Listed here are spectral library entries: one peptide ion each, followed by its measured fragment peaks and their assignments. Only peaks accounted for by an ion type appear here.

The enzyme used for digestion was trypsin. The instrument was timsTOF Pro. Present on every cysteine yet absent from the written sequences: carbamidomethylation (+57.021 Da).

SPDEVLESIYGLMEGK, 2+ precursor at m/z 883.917
429.1548|43 b4
464.2140|60 y4
510.2104|22 b5-H2O
528.2211|100 b5
634.3209|55 y6
641.3094|79 b6
770.3519|22 b7
797.3820|18 y7
840.4008|36 y15++
875.4180|33 parent-NH3++
997.4901|26 y9
1126.5372|44 y10
1239.6021|15 y11
1449.7035|15 y13-H2O
1563.6932|13 b14
Conf.: 0.99

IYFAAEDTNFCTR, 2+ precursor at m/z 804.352
249.1567|22 a2
277.1513|37 b2
382.1736|19 internal YFA
424.2195|46 b3
436.1932|12 y3
453.2095|46 internal YFAA
495.2530|27 b4
566.2906|16 b5
583.2546|23 y4
657.2719|5 y11-H2O++
666.2820|55 y11++
695.3259|28 b6
697.2968|11 y5
747.8136|12 y12++
798.3467|21 y6
810.3552|7 b7
911.3986|16 b8
913.3726|77 y7
1024.3970|7 y8-H2O
1042.4124|100 y8
1113.4564|71 y9
1184.4883|58 y10
1331.5605|32 y11
Conf.: 0.99